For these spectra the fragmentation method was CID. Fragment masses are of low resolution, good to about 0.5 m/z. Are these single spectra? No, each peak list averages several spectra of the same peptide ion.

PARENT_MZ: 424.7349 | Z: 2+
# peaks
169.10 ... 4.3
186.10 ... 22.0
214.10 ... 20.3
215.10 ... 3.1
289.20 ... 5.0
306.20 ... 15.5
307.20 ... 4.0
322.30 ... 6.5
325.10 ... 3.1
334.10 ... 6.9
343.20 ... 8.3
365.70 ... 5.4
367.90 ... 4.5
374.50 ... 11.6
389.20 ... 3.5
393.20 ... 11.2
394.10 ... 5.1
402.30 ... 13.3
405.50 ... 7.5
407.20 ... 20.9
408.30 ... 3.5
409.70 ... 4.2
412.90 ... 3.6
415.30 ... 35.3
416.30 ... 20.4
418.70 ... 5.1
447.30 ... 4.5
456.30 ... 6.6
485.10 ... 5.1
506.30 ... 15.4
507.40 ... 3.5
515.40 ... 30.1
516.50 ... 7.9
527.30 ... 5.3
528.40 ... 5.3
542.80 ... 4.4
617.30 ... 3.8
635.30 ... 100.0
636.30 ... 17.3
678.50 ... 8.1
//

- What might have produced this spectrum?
  NVELAFR 0.99

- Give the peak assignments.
  635.30 is y(5) | 415.30 is parent-H2O^2+ | 186.10 is a(2) | 214.10 is b(2) | 636.30 is y(5) 13C | 506.30 is y(4) | 393.20 is y(3) | 343.20 is b(3) | 456.30 is b(4) | 322.30 is y(2) | 527.30 is b(5) | 617.30 is y(5)-H2O | 507.40 is y(4) 13C | 325.10 is b(3)-H2O

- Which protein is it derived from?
  ERAD-associated E3 ubiquitin-protein ligase doa10 (doa10, O60103), residues 646 to 652.

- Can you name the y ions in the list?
  y2, y3, y4 and y5.

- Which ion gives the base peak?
  For m/z 635.30, the assignment is y(5): the last 5 residues (ELAFR), charge 1+.